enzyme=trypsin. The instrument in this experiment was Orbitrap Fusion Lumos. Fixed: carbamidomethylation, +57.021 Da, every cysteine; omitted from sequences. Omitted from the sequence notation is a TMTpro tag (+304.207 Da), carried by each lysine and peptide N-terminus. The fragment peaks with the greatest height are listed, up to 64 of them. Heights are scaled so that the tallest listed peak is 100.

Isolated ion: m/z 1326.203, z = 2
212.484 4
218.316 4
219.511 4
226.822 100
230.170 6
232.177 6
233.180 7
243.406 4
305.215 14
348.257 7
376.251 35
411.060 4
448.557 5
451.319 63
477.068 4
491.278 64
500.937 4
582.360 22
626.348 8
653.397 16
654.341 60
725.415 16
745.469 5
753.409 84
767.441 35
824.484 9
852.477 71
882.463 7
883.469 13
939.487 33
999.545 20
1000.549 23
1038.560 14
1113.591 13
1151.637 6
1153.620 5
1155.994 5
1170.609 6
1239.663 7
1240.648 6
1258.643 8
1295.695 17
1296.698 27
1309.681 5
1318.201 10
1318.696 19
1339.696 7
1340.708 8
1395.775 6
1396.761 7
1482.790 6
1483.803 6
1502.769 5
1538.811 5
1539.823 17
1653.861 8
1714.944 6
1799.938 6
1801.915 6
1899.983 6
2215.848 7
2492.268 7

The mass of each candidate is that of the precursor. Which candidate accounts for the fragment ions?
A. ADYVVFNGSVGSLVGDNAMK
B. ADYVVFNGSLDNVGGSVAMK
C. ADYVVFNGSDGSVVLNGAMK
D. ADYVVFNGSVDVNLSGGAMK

Which one? A, ADYVVFNGSVGSLVGDNAMK.

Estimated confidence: very strong
Fragment ions: 305.215: whole tag; 348.257: a1; 376.251: b1; 451.319: y1; 491.278: b2; 582.360: y2; 626.348: a3; 653.397: y3; 654.341: b3; 725.415: a4; 753.409: b4; 767.441: y4; 824.484: a5; 852.477: b5; 882.463: y5; 939.487: y6; 999.545: b6; 1000.549: b6 M+1; 1038.560: y7; 1113.591: b7; 1151.637: y8; 1170.609: b8; 1295.695: y10; 1538.811: y13; 1799.938: y15